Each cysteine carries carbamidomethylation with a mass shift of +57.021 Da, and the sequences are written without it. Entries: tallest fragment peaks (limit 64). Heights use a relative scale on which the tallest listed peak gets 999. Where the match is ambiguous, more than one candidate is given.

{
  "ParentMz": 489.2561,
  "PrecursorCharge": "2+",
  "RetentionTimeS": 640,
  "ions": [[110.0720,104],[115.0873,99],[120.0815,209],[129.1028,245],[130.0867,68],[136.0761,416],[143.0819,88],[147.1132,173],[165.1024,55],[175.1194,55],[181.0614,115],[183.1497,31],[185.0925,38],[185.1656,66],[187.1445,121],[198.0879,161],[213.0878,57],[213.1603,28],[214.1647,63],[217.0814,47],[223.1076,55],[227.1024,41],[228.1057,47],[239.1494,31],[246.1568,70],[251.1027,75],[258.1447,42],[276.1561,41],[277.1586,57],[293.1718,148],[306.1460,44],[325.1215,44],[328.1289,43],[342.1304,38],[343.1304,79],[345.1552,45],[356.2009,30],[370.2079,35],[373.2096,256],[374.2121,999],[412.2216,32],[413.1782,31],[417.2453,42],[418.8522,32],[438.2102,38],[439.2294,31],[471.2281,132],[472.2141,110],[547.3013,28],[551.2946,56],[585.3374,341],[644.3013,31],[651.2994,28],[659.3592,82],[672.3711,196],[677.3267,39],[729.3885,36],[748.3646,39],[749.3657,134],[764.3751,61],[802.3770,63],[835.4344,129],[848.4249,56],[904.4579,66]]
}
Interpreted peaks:
115.0873,a2+
129.1028,y1-H2O+
130.0867,y1-NH3+
136.0761,imm(Y)
143.0819,b2+
147.1132,y1+
293.1718,y6++
306.1460,b3+
417.2453,y4+
439.2294,int PAGNV
585.3374,y6+
672.3711,y7+
835.4344,y8+
Hits: {"AAYSPAGNVK": "confident, 99%"}
Modifications: none
Monoisotopic mass: 976.4978 Da
Share of listed intensity explained: 32%
Bond coverage: 5 of 9
Protein: Aminopeptidase NAALADL1 (naaladl1, A2BGQ8)
Organism: Danio rerio
Measured neutral mass: 976.498 Da
Specificity: one end was not made by the enzyme
Order taken from the database: P5-A6, G7-V9

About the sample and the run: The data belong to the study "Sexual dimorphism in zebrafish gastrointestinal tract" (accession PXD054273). Taxonomy: Danio rerio. Sample conditions: material: gastrointestinal tract. The digesting enzyme was trypsin. Setup: Q Exactive HF, HCD.